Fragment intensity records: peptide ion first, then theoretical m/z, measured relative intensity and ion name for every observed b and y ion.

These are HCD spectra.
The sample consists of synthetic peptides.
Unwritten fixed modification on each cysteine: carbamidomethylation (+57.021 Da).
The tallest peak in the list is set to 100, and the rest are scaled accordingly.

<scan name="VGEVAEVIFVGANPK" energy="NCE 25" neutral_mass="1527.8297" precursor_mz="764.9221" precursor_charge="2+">
<mz>1243.704 1144.636 1073.599 1043.577 845.488 797.440 732.404 684.356 585.336 585.288 486.267 456.245 385.208 358.208 286.140 244.166 147.113</mz>
<rel>20 78 55 21 70 25 60 35 100 42 96 14 21 16 56 30 9</rel>
<label>"y12" "y11" "y10" "b10" "y8" "b8" "y7" "b7" "y6" "b6" "y5" "b5" "b4" "y3" "b3" "y2" "y1"</label>
</scan>

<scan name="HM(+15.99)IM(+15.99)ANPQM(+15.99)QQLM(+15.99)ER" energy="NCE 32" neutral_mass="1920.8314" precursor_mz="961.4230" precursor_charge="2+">
<mz>1637.744 1377.625 1306.588 1192.545 820.398 730.301 692.340 616.258 596.776 564.281 545.221 451.197 398.186 304.162 285.102 175.119</mz>
<rel>12 15 18 65 10 37 12 15 7 11 13 10 22 7 100 16</rel>
<label>"y13" "y11" "y10" "y9" "y6" "b6" "y5" "b5" "y9²⁺" "y4" "b4" "y3" "b3" "y2" "b2" "y1"</label>
</scan>

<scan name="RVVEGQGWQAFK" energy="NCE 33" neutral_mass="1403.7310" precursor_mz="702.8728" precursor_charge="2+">
<mz>1258.633 1040.527 921.458 912.469 736.378 726.389 669.368 575.288 556.286 520.767 484.288 456.738 365.218 355.245 294.181 147.113</mz>
<rel>23 31 13 48 11 50 25 10 25 18 25 22 41 13 54 100</rel>
<label>"b11" "b9" "y8" "b8" "y6" "b7" "b6" "y10²⁺" "b10²⁺" "b9²⁺" "b4" "b8²⁺" "y3" "b3" "y2" "y1"</label>
</scan>

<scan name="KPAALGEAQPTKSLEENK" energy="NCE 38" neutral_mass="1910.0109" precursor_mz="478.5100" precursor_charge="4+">
<mz>1045.552 948.500 866.473 847.452 738.414 719.357 715.860 667.377 632.325 622.828 587.309 538.335 523.280 519.241 515.270 481.313 474.753 424.230 390.198 369.711 368.229 349.189 334.192 297.192 261.156 226.155 147.113</mz>
<rel>22 34 4 33 32 54 4 100 16 4 7 48 66 21 5 43 13 9 13 3 98 8 7 23 45 17 35</rel>
<label>"y9" "y8" "b9" "y7" "b8" "y6" "y13²⁺" "b7" "y5" "y11²⁺" "y10²⁺" "b6" "y9²⁺" "y4" "y14³⁺" "b5" "y8²⁺" "y7²⁺" "y3" "b8²⁺" "b4" "y9³⁺" "b7²⁺" "b3" "y2" "b2" "y1"</label>
</scan>

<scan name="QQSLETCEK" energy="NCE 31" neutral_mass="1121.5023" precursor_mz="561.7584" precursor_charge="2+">
<mz>994.451 866.392 779.360 666.276 537.234 436.186 390.184 276.155 257.124 147.113</mz>
<rel>4 100 32 94 86 32 2 13 11 20</rel>
<label>"y8" "y7" "y6" "y5" "y4" "y3" "y6²⁺" "y2" "b2" "y1"</label>
</scan>

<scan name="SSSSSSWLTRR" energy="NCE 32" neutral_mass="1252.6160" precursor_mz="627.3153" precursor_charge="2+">
<mz>1079.512 992.527 818.463 583.799 540.283 496.767 453.251 175.119 175.071</mz>
<rel>28 6 7 12 25 12 7 100 32</rel>
<label>"b10" "y8" "y6" "y10²⁺" "y9²⁺" "y8²⁺" "y7²⁺" "y1" "b2"</label>
</scan>